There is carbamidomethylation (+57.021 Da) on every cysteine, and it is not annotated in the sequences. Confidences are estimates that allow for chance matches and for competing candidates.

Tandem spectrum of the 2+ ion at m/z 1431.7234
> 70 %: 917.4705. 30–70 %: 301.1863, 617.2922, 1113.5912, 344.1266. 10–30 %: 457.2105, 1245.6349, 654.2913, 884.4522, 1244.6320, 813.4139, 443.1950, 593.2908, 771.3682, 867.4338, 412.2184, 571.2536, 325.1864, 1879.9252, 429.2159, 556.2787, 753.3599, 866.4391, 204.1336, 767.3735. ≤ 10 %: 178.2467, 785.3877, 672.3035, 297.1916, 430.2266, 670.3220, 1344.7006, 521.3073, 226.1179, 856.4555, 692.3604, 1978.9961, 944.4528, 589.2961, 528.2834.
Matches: {"VPMDINTIVGTYDVVMPVPGAVYEPGK at M+1": "90%"}
Cleavages seen: 13 of 26
Precursor neutral mass: 2861.432 Da (M+1 peak)
Stretches of unproven order: V1-D4, V9-V15, P17-V18, P19-A21, G26-K27
Peak labels: 204.1336 y2; 226.1179 internal PGA; 301.1863 y3; 325.1864 internal VPGA; 344.1266 internal PMD; 412.2184 y4-H2O; 430.2266 y4; 443.1950 b4; 457.2105 internal PMDI; 521.3073 internal PVPGAV; 528.2834 a5; 556.2787 b5; 571.2536 internal PMDIN; 593.2908 y5; 617.2922 internal PGAVYE; 670.3220 b6; 672.3035 internal PMDINT; 692.3604 y6; 753.3599 b7-H2O; 771.3682 b7; 856.4555 a8; 866.4391 b8-H2O; 867.4338 b8-NH3; 884.4522 b8; 917.4705 y9; 1113.5912 y11; 1244.6320 y12; 1245.6349 y12 13C

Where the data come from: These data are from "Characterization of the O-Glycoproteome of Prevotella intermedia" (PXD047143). The biological source of the sample is Prevotella intermedia ATCC 25611 = DSM 20706. Experimental condition: strain: ATCC 25611. Digestion of the proteins employed trypsin. The mass spectrometer used for acquisition was Orbitrap Fusion Lumos.